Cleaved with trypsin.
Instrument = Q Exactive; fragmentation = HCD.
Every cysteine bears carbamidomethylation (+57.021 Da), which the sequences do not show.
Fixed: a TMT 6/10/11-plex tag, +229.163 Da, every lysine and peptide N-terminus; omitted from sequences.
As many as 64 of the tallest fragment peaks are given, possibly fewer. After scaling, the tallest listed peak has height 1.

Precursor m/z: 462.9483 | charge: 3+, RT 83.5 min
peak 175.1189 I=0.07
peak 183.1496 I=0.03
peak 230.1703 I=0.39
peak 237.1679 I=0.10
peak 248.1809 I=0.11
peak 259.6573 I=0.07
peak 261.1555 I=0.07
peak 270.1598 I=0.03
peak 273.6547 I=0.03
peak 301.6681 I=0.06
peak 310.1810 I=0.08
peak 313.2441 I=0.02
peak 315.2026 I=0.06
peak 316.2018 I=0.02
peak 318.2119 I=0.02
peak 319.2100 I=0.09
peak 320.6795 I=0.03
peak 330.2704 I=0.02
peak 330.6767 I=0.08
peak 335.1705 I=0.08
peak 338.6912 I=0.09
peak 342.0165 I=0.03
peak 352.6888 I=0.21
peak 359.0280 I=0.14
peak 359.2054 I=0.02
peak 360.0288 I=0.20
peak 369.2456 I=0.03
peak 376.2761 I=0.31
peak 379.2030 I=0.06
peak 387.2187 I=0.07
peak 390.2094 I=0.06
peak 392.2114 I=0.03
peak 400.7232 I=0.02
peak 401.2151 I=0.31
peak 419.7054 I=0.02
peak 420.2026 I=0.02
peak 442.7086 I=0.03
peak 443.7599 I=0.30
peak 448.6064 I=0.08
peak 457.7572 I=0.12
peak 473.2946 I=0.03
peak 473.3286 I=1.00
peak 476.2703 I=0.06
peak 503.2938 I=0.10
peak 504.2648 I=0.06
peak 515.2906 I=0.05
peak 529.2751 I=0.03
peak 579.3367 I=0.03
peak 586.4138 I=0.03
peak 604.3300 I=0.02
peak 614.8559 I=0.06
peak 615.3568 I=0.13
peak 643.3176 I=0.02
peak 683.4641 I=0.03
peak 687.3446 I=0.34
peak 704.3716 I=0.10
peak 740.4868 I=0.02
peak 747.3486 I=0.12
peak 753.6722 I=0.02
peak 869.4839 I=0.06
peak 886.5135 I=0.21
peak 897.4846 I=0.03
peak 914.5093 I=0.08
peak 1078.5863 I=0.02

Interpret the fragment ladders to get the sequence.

Precursor m/z = 462.9483, charge = 3+, neutral mass = 1385.823 Da.

y series, reading in from the C-terminus, initial value water plus a proton (19.018):
y1 376.2761: +357.2583 = K(+229.16)
y2 473.3286: +97.0525 = P
y3 586.4138: +113.0852 = L/I
y4 683.4641: +97.0503 = P
y5 740.4868: +57.0227 = G
How far from the last y ion to MH+? 646.34 = a gap of unknown composition

Stepping through the b ions from the N-terminus, beginning from a proton (1.007):
b ion 704.3716: +703.3643 = a gap of unknown composition
b ion 914.5093: +210.1377 = possibly L/I + P
End of the b ladder to MH+ - H2O: 454.31 = possibly K(+229.16) + P

Combined: [646.34]GPLPK. These steps give only the mass of each gap. Each L may be isoleucine.

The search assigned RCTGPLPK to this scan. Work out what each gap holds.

[+229.1629]-RC[+57.0215]T accounts for the 646.34 gap (calc. 646.342).
Calculated mass 1385.822 Da; observed 1385.823 Da.

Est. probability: 0.99
Peak annotations: tag ion = 230.17 | y2²⁺ = 237.17 | b2²⁺ = 273.65 | b4²⁺ = 352.69 | y1 = 376.28 | b5-H2O²⁺ = 392.21 | b5²⁺ = 401.22 | b6²⁺ = 457.76 | y2 = 473.33 | b2-NH3 = 529.28 | y3 = 586.41 | y4 = 683.46 | b4-NH3 = 687.34 | b4 = 704.37 | y5 = 740.49 | a6 = 886.51 | b6-NH3 = 897.48 | b6 = 914.51